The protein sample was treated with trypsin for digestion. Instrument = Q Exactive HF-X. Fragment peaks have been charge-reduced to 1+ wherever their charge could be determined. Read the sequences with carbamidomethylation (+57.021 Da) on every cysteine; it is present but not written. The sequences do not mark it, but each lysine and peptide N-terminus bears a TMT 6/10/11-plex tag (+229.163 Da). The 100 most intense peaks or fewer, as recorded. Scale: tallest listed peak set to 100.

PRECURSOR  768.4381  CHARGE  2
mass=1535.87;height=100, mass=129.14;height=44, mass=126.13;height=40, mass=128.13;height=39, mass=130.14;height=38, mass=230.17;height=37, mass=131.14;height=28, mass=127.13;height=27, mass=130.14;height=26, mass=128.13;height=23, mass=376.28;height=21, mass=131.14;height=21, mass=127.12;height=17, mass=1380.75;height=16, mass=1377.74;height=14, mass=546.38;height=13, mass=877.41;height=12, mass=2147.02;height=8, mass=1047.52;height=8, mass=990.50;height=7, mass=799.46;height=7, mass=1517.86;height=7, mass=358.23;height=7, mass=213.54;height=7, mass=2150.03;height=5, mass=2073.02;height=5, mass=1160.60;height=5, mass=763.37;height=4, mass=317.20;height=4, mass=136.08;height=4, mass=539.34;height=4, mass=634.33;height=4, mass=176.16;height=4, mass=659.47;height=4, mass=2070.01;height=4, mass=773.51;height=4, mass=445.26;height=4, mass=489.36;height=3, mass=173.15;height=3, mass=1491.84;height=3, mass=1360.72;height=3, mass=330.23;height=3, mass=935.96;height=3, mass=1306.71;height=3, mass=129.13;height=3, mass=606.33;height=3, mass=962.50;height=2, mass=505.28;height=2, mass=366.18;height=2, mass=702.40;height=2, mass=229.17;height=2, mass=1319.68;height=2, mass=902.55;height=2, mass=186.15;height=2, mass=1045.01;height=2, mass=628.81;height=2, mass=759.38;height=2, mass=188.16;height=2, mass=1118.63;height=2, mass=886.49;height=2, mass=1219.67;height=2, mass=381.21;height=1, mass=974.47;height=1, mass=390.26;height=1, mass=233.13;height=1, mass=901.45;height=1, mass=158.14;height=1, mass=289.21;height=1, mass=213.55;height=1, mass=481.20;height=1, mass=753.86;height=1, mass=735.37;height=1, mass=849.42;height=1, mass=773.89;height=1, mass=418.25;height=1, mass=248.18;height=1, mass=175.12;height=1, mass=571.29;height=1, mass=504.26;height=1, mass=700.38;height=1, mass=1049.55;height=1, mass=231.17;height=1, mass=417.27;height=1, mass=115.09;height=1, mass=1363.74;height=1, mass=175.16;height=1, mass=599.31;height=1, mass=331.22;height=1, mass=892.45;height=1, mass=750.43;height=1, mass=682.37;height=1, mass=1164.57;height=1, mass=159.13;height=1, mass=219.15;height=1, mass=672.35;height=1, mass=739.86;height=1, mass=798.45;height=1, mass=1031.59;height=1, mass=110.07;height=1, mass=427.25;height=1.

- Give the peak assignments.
  y1+ 376.28, y2+ 489.36, y3+ 546.38, y4+ 659.47, y5+ 773.51, y6+ 902.55, y7+ 1031.59, y8+ 1118.63, y9+ 1219.67, b1+ 317.20, b2+ 418.25, b3+ 505.28, b4+ 634.33, b5+ 763.37, b6+ 877.41, b7+ 990.50, b8+ 1047.52, b9+ 1160.60, a1+ 289.21, a2+ 390.26, a4+ 606.33, a5+ 735.37, a6+ 849.42, a7+ 962.50, precursor+ 1535.87, tag ion 230.17, reporter 126.13, reporter 127.12, reporter 127.13, reporter 128.13, reporter 128.13, reporter 129.13, reporter 129.14, reporter 130.14, reporter 130.14, reporter 131.14, reporter 131.14, tag ion isotope 231.17

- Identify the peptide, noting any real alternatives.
  STSEENIGIK
Match confidence: confident
Other candidates: none